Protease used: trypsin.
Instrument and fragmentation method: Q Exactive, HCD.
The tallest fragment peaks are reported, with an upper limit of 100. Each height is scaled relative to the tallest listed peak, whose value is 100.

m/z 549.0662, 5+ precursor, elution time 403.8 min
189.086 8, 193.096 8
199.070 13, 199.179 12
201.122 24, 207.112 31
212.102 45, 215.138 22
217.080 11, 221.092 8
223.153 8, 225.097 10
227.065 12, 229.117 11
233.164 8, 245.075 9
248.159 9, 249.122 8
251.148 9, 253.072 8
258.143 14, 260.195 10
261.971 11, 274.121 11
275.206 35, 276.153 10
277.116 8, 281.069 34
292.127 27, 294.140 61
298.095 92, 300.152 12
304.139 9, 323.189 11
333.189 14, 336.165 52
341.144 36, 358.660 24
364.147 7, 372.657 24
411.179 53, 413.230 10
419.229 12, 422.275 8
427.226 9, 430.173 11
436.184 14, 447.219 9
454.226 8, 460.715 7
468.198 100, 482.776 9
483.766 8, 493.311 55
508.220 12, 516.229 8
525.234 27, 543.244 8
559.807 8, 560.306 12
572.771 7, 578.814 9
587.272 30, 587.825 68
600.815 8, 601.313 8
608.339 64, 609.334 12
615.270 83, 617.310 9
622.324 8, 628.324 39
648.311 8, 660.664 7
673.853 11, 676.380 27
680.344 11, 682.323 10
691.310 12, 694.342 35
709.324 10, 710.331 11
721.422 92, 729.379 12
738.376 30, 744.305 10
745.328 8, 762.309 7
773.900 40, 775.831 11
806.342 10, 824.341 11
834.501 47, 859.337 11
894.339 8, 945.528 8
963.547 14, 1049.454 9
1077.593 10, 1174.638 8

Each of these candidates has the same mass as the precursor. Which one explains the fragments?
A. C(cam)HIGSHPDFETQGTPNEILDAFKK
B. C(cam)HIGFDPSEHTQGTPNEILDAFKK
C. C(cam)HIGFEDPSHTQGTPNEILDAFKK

C (C(cam)HIGFEDPSHTQGTPNEILDAFKK). The b and y ion matches total 13 for A, 14 for B and 19 for C.

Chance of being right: 0.99
Peak identities:
- y2 +KK, 275.21
- y3 +F, 422.28
- y4 +A, 493.31
- y5 +D, 608.34
- y6 +L, 721.42
- y7 +I, 834.50
- y8 +E, 963.55
- y9 +N, 1077.59
- y10 +P, 1174.64
- y10²⁺, 587.83
- y17³⁺, 628.32
- b2 +C(cam)H, 298.10
- b3 +I, 411.18
- b4 +G, 468.20
- b5 +F, 615.27
- b6 +E, 744.31
- b6²⁺, 372.66
- b7 +D, 859.34
- b7²⁺, 430.17
- y8-H2O, 945.53
- y10-H2O²⁺, 578.81
- b15-NH3²⁺, 824.34
- a5, 587.27
- internal LD-CO, 201.12
- internal PN, 212.10
- internal ED-CO, 217.08
- internal HI-CO, 223.15
- internal SH, 225.10
- internal ED-H2O, 227.07
- internal LD, 229.12
- internal ED, 245.08
- internal FE-CO, 249.12
- internal HI, 251.15
- internal FE, 277.12
- internal LDA, 300.15
- internal PNE, 341.14
- internal IGFE, 447.22
- internal PNEI, 454.23